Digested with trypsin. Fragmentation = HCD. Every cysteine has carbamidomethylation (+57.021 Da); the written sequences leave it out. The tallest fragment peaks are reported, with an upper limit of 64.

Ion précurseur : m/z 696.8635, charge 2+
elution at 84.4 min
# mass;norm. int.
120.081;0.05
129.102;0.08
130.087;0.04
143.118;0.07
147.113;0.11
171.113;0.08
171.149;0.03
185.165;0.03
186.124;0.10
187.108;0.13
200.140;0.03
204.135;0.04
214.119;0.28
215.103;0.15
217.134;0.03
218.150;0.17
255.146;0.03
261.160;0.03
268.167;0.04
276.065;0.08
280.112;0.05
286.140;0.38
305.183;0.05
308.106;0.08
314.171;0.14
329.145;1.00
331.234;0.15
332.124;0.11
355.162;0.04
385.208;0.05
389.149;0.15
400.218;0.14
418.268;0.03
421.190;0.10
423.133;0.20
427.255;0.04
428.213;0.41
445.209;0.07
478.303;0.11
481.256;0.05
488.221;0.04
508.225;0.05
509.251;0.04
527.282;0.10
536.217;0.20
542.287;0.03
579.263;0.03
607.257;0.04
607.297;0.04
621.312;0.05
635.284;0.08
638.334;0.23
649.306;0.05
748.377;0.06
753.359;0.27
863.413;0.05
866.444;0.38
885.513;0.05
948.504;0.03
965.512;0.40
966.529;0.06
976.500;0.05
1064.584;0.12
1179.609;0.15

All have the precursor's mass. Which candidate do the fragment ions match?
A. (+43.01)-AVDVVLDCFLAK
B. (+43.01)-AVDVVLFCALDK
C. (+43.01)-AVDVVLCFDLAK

Answer: A
Matched b and y ions per candidate: 14 for A, 10 for B and 12 for C.

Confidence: almost certain
Identified fragments: 120.081 [F immonium], 129.102 [y1-18], 130.087 [y1-17], 147.113 [y1], 186.124 [a2], 187.108 [internal-VD-28], 200.140 [y2-18], 214.119 [b2], 215.103 [internal-VD], 218.150 [y2], 261.160 [internal-FL], 276.065 [internal-DC], 280.112 [internal-CF-28], 308.106 [internal-CF], 314.171 [internal-VDV], 329.145 [b3], 331.234 [y3], 389.149 [internal-LDC], 400.218 [a4], 421.190 [internal-CFL], 423.133 [internal-DCF], 427.255 [internal-DVVL], 428.213 [b4], 478.303 [y4], 527.282 [b5], 536.217 [internal-LDCF], 621.312 [y5-17], 638.334 [y5], 753.359 [y6], 866.444 [y7], 965.512 [y8], 1064.584 [y9], 1179.609 [y10]